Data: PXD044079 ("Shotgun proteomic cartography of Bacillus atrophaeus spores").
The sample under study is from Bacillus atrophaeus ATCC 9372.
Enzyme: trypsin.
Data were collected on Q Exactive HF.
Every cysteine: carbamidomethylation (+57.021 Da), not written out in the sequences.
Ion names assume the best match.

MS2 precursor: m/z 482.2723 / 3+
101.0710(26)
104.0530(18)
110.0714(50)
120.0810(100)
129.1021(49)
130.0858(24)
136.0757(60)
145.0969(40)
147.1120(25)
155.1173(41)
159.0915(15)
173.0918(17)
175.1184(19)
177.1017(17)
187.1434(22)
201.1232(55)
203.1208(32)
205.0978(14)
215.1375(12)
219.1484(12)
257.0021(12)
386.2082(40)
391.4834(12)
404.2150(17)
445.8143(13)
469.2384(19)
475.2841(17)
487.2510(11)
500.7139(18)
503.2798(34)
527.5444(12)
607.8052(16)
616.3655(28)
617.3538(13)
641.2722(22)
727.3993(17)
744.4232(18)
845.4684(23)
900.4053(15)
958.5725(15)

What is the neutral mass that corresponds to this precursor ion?
Subtract 1.00728 from the m/z and multiply the result by 3: 1443.795 Da.

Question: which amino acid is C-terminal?
K = lysine.

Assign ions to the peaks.
101.0710 [imm. Q], 129.1021 [y(1)-18], 130.0858 [y(1)-17], 145.0969 [a(2)], 147.1120 [y(1)], 173.0918 [b(2)], 386.2082 [y(3)-18], 404.2150 [y(3)], 469.2384 [b(6)-18], 487.2510 [b(6)], 503.2798 [y(4)], 616.3655 [y(5)], 727.3993 [y(6)-17], 744.4232 [y(6)], 845.4684 [y(7)], 958.5725 [y(8)]

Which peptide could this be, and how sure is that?
TAGASVLTQLVQEK, probability 99%